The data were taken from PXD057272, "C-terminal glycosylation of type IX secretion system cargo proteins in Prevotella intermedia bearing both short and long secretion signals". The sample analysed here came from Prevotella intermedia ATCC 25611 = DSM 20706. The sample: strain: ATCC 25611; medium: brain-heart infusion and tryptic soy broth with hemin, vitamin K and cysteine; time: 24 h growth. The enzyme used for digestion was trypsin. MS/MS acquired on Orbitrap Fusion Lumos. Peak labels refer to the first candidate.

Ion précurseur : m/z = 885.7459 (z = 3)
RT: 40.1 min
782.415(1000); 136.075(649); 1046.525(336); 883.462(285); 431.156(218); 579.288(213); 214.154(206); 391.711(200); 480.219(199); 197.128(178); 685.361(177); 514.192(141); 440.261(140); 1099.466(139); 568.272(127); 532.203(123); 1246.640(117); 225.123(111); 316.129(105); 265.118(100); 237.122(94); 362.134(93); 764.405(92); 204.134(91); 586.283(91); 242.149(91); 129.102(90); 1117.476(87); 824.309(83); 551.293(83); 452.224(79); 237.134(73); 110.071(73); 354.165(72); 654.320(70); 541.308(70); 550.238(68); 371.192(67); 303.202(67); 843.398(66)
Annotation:
204.134: y(2)
303.202: y(3)
440.261: y(4)
541.308: y(5)
685.361: y(7)
782.415: y(8)
391.711: y(8)^2
883.462: y(9)
1046.525: y(10)
1246.640: y(12)
242.149: b(2)
371.192: b(3)
586.283: b(5)
1117.476: b(9)
129.102: y(1)-H2O
764.405: y(8)-H2O
225.123: b(2)-NH3
354.165: b(3)-NH3
568.272: b(5)-H2O
1099.466: b(9)-H2O
214.154: a(2)
237.122: int TY-CO
237.134: int HV
265.118: int TY
316.129: int PW[+31.9898]
431.156: int PW[+31.9898]D
480.219: int PGSTH
532.203: int PW[+31.9898]DT
579.288: int PGSTHV
824.309: int PW[+31.9898]DTYE
110.071: imm H
136.075: imm Y
Matches:
1. QLETNPW[+31.9898]DTYESIYTPGSTHVGK - highly likely, 85%
Modifications: dioxidation on W7
Elemental formula: C117H171N29O42
Monoisotopic mass: 2654.2136 Da
Precursor error: +0.8 ppm
Observed mass: 2654.216 Da
Order not fixed by the main ion series: Q1-L2, T4-N5, P6-T9, Y10-E11, S12-I13, G17-S18, G22-K23